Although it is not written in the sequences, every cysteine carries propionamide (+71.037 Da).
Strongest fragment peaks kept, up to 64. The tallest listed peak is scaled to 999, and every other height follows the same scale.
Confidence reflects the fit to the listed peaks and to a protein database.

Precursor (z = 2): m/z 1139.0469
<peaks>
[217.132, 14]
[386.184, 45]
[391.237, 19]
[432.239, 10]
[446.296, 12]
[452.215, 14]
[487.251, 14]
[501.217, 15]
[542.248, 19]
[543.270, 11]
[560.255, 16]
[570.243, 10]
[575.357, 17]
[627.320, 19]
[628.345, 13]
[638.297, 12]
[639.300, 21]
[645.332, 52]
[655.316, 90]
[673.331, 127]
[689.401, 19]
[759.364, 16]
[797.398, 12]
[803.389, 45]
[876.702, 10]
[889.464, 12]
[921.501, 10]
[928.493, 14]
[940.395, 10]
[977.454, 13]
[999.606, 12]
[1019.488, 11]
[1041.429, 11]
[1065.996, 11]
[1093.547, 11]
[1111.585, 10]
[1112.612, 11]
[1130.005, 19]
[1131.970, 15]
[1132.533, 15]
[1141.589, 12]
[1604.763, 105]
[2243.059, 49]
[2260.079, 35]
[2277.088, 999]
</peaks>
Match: WQASSLPADDLCTENAIMLK
Probability: 90%
Not ruled out: nothing close
Modified residues: only the fixed ones; Calculated mass: 2276.0817 Da; Error: -1.1 ppm; Share of listed intensity explained: 74%; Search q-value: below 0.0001; Protein match: Cytoplasmic dynein 1 heavy chain 1 (DYNC1H1, Q14204); Location: 3562-3581; Organism: Homo sapiens; Neutral mass: 2276.079 Da; Residues whose order the peaks leave open: W1-A3, P7-L11, C12-E14, A16-I17, M18-K20
Annotated peaks: 386.184 b3, 391.237 y3, 560.255 b5, 575.357 y5, 645.332 a6, 655.316 b6-H2O, 673.331 b6, 689.401 y6, 1093.547 y9, 1604.763 y14, 2277.088 parent

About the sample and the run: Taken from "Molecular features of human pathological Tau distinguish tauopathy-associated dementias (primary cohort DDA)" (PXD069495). Sample origin: Homo sapiens. The sample: material: cerebral cortex; clinical group: Alzheimer disease; extract: sarkosyl-insoluble fraction. The proteins had been digested by trypsin. These spectra were measured on timsTOF Pro.